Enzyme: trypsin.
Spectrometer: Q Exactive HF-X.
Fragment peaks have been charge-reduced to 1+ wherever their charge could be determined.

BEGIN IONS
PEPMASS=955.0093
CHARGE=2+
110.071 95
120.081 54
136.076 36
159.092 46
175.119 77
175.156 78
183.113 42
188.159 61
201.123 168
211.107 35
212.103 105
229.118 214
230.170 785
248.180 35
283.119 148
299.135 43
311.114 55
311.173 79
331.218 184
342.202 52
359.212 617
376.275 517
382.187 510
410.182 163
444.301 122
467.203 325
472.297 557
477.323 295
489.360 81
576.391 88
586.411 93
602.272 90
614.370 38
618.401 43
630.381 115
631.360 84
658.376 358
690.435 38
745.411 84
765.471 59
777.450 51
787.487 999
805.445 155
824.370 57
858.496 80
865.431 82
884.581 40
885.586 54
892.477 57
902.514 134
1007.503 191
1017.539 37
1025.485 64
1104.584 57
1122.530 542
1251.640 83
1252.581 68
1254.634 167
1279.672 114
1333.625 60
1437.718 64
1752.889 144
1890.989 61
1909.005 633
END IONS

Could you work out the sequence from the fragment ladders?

For the precursor at m/z 955.0093 in charge state 2+, the neutral mass is 1908.004 Da.

The y series is read from the C-terminus and starts from water plus a proton (19.018):
y1 376.275: +357.257 = K(+229.16)
y2 477.323: +101.048 = T
y3 576.391: +99.068 = V
y4 690.435: +114.044 = N
y5 787.487: +97.052 = P
y6 902.514: +115.027 = D
y7 1017.539: +115.025 = D
y9 1251.640: +234.101 = tentatively A + Y, or F + S, or H + P, order unknown
y10 1437.718: +186.078 = W
Taking the last y ion from MH+ leaves 471.29 = tentatively E + L/I, after taking off the terminal +229.16, order unknown

b ladder from the N-terminus, baseline proton = 1.007:
b1 359.212: +358.205 = E with the terminal +229.16
b2 472.297: +113.085 = L/I
b3 658.376: +186.079 = W
b4 805.445: +147.069 = F
b5 892.477: +87.032 = S
b6 1007.503: +115.026 = D
b7 1122.530: +115.027 = D
b9 1333.625: +211.095 = tentatively N + P, order unknown
Mass difference, last b ion to MH+ minus H2O: 557.38 = an open gap

The peptide in the match is [+229.1629]-ELWFSDDPNVTK[+229.1629], at 1908.003 Da by calculation. The ladders do not distinguish L from I.

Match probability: 0.99
Identified fragments: {"120.08": "imm F", "159.09": "imm W", "183.11": "int. VT-H2O", "201.12": "int. VT", "212.10": "int. PN", "230.17": "whole tag", "311.17": "int. PNV", "331.22": "a1", "359.21": "b1", "376.28": "y1", "444.30": "a2", "472.30": "b2", "477.32": "y2", "576.39": "y3", "630.38": "a3", "658.38": "b3", "690.44": "y4", "777.45": "a4", "787.49": "y5", "805.45": "b4", "892.48": "b5", "902.51": "y6", "1007.50": "b6", "1017.54": "y7", "1122.53": "b7", "1251.64": "y9", "1333.63": "b9", "1437.72": "y10", "1909.01": "prec"}